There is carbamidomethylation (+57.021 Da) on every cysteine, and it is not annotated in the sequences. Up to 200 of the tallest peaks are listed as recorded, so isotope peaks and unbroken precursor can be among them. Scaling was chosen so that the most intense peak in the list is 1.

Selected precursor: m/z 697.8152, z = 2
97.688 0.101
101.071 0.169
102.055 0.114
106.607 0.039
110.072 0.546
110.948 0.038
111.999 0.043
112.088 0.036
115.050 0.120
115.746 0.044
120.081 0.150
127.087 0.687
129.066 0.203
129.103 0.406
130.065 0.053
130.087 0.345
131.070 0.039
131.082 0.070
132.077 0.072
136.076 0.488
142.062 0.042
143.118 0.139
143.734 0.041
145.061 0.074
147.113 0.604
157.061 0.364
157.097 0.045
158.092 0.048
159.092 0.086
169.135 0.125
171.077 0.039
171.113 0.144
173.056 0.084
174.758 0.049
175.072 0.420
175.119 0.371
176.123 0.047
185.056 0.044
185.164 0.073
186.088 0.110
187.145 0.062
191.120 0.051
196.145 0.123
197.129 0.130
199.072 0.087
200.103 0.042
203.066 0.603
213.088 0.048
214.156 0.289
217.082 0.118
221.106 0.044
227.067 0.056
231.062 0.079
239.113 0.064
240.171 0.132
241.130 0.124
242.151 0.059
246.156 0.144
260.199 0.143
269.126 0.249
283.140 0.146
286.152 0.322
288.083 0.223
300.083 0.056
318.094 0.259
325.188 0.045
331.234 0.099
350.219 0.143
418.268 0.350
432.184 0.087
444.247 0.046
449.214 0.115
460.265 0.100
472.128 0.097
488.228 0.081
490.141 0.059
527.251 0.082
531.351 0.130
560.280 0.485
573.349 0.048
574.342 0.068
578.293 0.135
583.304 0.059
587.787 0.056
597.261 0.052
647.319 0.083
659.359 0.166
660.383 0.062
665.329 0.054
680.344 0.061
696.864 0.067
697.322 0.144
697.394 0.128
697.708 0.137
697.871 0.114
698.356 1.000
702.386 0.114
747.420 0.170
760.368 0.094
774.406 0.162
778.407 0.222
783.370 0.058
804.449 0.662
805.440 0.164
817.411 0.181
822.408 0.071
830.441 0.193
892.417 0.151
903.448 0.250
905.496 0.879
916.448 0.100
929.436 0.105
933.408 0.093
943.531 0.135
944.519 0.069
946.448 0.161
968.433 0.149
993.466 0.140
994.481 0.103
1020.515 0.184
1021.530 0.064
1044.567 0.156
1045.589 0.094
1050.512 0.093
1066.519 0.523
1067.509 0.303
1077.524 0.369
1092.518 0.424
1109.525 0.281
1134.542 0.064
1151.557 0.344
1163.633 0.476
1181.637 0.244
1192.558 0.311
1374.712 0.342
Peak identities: 147.113: y1 +K; 260.199: y2 +I; 331.234: y3 +A; 418.268: y4 +S; 531.351: y5 +I; 660.383: y6 +E; 747.420: y7 +S; 804.449: y8 +G; 905.496: y9 +T; 1020.515: y10 +D; 1077.524: y11 +G; 1192.558: y12 +D; 203.066: b2 +SD; 318.094: b3 +D; 490.141: b5 +GD; 129.103: y1-H2O; 130.087: y1-NH3; 444.247: y9-H2O++; 587.787: y12-H2O++; 185.056: b2-H2O; 300.083: b3-H2O; 472.128: b5-H2O; 175.072: a2; 288.083: DDG internal; 102.055: immonium E
Plausible peptides:
* SDDGDTGSEISAIK (0.99)
Monoisotopic mass: 1393.6209 Da
Mass error: -3.6 ppm
Explained intensity: 29%
Cleavages seen: 12 of 13
Observed mass: 1393.616 Da

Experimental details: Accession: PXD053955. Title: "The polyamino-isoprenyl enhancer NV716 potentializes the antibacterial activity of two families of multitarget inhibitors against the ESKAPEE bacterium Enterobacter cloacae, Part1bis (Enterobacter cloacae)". The sample was prepared from Enterobacter cloacae. Sample conditions: strain: ATCC 23355; material: cell lysate; extract: streptavidin enrichment of click-labelled proteins. Proteolysis: trypsin. The peptides were measured on Q Exactive Plus. Fragment m/z values are singly charged equivalents where a charge could be assigned, and as recorded otherwise.